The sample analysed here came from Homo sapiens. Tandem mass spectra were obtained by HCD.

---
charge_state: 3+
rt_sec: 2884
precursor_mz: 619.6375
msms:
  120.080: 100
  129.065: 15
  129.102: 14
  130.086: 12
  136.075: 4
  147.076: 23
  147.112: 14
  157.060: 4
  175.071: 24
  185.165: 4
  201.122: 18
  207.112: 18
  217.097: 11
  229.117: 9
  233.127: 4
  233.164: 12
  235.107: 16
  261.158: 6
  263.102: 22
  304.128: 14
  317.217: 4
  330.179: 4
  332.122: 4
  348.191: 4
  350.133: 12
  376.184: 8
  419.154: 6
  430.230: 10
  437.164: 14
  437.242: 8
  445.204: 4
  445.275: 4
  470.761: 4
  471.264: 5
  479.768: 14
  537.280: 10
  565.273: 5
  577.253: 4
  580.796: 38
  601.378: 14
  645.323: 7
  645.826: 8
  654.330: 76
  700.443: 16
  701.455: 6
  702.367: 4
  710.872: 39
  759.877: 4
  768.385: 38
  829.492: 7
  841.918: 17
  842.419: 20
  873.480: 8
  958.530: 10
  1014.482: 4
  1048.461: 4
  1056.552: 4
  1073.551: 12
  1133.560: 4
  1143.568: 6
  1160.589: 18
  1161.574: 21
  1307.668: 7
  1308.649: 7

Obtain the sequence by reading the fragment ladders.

Precursor at m/z 619.6375 and 3+, hence neutral mass 1855.891 Da.

Reading the y ions from the C-terminus, with water plus a proton (19.018) as the start:
y1 147.112: +128.094 = K
y3 317.217: +170.105 = tentatively A + V, or G + L/I, order unknown
y4 445.275: +128.058 = Q
y5 601.378: +156.103 = R
y6 700.443: +99.065 = V
y7 829.492: +129.049 = E
y8 958.530: +129.038 = E
y9 1073.551: +115.021 = D
y10 1160.589: +87.038 = S
Subtract the last y ion from the whole peptide (MH+): 696.31 = an open gap

b ions: N-terminus first, starting mass one proton (1.007):
b2 175.071: +174.064 = a mass that would fit S + S
b4 437.164: +262.093 = tentatively D + F, or M + M, order unknown

Between the cleavages of b 437.164 and y 1160.589, by the precursor mass: 260.15 = tentatively F + L/I, order unknown

Putting the steps together: [174.064 Da][262.093 Da][260.15 Da]SDEEVRQ[170.105 Da]K. This is not a full sequence.

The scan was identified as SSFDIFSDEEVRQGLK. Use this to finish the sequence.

The gap of 174.064 is SS, calculated 174.064.
The gap of 262.093 is FD, calculated 262.095.
The gap of 260.15 is IF, calculated 260.152.
The gap of 170.105 is GL, calculated 170.106.
Its calculated mass is 1855.895 Da, and the precursor gives 1855.891.

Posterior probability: 99%
Fragment assignments:
m/z 120.080: immonium F
m/z 129.102: y1-H2O
m/z 130.086: y1-NH3
m/z 147.076: a2
m/z 147.112: y1
m/z 157.060: b2-H2O
m/z 175.071: b2
m/z 201.122: internal-DI-CO
m/z 207.112: internal-SF-CO
m/z 217.097: internal-SF-H2O
m/z 229.117: internal-DI
m/z 233.164: internal-IF-CO
m/z 235.107: internal-SF
m/z 261.158: internal-IF
m/z 263.102: internal-FD
m/z 304.128: b3-H2O
m/z 317.217: y3
m/z 330.179: internal-IFS-H2O
m/z 332.122: internal-SFD-H2O
m/z 348.191: internal-IFS
m/z 350.133: internal-SFD
m/z 376.184: internal-FDI
m/z 419.154: b4-H2O
m/z 437.164: b4
m/z 445.275: y4
m/z 470.761: y8-H2O++
m/z 479.768: y8++
m/z 537.280: y9++
m/z 580.796: y10++
m/z 601.378: y5
m/z 645.323: y11-H2O++
m/z 645.826: y11-H2O++ isotope
m/z 654.330: y11++
m/z 700.443: y6
m/z 710.872: y12++
m/z 759.877: y13-NH3++
m/z 768.385: y13++
m/z 829.492: y7
m/z 841.918: y14++
m/z 842.419: y14++ isotope
m/z 958.530: y8
m/z 1073.551: y9
m/z 1143.568: y10-NH3
m/z 1160.589: y10